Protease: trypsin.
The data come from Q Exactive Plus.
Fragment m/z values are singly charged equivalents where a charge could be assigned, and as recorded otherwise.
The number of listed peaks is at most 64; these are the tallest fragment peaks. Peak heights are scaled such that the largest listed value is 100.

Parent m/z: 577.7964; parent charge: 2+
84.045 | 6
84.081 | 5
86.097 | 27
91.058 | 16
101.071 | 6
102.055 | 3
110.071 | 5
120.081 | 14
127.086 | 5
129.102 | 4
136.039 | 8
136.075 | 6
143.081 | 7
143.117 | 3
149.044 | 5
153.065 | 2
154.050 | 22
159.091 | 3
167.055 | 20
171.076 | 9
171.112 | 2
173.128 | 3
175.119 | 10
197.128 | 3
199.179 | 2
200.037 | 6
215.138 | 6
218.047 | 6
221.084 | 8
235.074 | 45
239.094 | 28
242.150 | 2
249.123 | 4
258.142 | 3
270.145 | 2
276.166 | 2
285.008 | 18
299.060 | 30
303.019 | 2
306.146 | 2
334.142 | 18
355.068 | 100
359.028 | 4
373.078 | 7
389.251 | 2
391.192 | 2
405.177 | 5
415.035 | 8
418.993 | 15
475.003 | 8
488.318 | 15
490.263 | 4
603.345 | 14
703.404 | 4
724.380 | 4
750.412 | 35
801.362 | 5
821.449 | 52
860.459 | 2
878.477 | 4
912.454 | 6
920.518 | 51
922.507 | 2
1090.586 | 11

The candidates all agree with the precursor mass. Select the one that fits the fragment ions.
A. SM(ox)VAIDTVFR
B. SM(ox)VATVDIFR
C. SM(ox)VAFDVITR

C. Count the b and y ions that match: 7 for A, 7 for B and 11 for C.

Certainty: very strong
Annotation: y1 175.119, y2 276.166, y3 389.251, y4 488.318, y5 603.345, y6 750.412, y7 821.449, y8 920.518, b2 235.074, b3 334.142, b4 405.177, b2-CH4SO 171.076, b3-CH4SO 270.145, a3 306.146, imm. L/I 86.097, imm. F 120.081